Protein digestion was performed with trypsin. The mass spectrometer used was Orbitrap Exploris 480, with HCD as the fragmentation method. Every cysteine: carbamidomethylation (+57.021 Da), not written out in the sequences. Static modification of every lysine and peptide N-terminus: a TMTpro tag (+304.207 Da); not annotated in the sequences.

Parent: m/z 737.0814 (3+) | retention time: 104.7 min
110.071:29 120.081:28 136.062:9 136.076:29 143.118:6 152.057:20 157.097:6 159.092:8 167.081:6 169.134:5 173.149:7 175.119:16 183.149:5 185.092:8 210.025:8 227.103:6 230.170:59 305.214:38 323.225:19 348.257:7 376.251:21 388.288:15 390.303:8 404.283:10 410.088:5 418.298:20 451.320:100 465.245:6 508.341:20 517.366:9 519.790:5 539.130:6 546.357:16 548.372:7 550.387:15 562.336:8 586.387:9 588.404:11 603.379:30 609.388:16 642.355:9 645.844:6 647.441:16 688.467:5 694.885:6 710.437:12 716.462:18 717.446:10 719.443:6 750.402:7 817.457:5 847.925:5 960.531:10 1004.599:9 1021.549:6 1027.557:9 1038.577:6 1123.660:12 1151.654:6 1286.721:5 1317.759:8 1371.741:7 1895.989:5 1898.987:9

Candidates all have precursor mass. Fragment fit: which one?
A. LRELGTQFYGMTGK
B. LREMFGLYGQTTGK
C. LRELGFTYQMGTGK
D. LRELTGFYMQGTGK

B
Match counts for b and y ions: 5 for A, 10 for B, 4 for C and 4 for D.

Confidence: very strong
Explained peaks: 451.320 (y1 +K), 508.341 (y2 +G), 609.388 (y3 +T), 710.437 (y4 +T), 418.298 (b1 +L), 1038.577 (b6), 519.790 (b6^2), 1151.654 (b7 +L), 1371.741 (b9 +YG), 750.402 (b10^2 +Q), 817.457 (b4-NH3), 1021.549 (b6-NH3), 390.303 (a1), 1123.660 (a7), 120.081 (imm(F)), 136.076 (imm(Y)), 305.214 (cleaved tag)